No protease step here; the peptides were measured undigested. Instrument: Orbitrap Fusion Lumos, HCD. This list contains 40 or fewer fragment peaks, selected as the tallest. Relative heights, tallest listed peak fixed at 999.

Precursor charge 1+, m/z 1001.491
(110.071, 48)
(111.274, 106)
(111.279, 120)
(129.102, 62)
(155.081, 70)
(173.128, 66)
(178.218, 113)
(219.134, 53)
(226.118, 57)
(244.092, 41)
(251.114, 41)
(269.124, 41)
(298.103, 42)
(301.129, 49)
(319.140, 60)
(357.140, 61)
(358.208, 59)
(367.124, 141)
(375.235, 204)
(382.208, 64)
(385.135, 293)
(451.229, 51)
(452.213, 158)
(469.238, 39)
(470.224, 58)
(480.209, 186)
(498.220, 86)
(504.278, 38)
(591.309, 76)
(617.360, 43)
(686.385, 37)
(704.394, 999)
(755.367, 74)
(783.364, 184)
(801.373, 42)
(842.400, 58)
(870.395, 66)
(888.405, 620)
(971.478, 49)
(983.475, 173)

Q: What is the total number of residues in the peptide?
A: Number of residues: 9.

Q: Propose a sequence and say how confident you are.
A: (pyro)-QADSLERSL
Est. probability: 99%

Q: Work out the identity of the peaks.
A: y2 = 219.134; y3 = 375.235; y4 = 504.278; y5 = 617.360; y6 = 704.394; b3 = 298.103; b4 = 385.135; b5 = 498.220; b7 = 783.364; b8 = 870.395; y6-H2O = 686.385; b4-H2O = 367.124; b5-H2O = 480.209; a2 = 155.081; a4 = 357.140; a5 = 470.224; a7 = 755.367; a8 = 842.400; precursor-H2O = 983.475

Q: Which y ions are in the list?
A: y2, y3, y4, y5 and y6.

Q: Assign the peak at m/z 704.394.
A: Ion y6 is the peak at m/z 704.394: the last 6 residues (SLERSL), charge 1+.